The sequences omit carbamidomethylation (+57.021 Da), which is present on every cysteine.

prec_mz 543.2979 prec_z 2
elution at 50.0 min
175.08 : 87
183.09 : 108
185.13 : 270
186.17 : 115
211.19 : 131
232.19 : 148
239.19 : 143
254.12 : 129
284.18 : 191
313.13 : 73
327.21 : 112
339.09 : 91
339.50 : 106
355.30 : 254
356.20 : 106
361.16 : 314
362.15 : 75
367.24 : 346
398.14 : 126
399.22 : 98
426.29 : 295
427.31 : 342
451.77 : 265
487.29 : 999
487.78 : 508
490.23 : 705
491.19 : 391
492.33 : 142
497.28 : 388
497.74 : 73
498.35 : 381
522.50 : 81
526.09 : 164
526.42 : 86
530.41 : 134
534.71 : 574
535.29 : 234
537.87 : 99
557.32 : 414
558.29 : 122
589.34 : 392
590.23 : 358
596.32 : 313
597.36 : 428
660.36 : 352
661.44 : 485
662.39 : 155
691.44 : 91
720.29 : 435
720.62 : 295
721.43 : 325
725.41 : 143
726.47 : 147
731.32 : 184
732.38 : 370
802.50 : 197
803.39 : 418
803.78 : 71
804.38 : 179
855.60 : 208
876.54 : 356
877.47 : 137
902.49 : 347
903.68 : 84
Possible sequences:
- IAVAAAVEEGR (prob. 99%)
Modifications: none
Chemical formula: C46H80N14O16
Calculated mass: 1084.5877 Da
Explained intensity: 28%
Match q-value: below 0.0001
Taxon: Prymnesium parvum
Neutral mass: 1084.581 Da
Residues the ladder does not order: I1-A2
Peak identities: 175.08 is y1, 185.13 is b2, 232.19 is y2, 284.18 is b3, 327.21 is a4, 355.30 is b4, 361.16 is y3, 362.15 is y3 isotope, 426.29 is b5, 490.23 is y4, 497.28 is b6, 589.34 is y5, 596.32 is b7, 660.36 is y6, 725.41 is b8, 731.32 is y7, 802.50 is y8

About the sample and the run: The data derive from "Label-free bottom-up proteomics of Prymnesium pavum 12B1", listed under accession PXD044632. The sample comes from Prymnesium parvum. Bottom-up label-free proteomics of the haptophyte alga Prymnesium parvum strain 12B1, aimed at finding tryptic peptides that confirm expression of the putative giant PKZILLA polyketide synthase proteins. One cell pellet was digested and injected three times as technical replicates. Experimental condition: strain: 12B1; material: lyophilized cell pellet; extract: tryptic peptides (urea/SDS lysate). The proteins were cleaved with trypsin. Fragmentation: CID; instrument: Orbitrap Fusion. Fragments were measured at unit resolution, so match them within 0.5 m/z.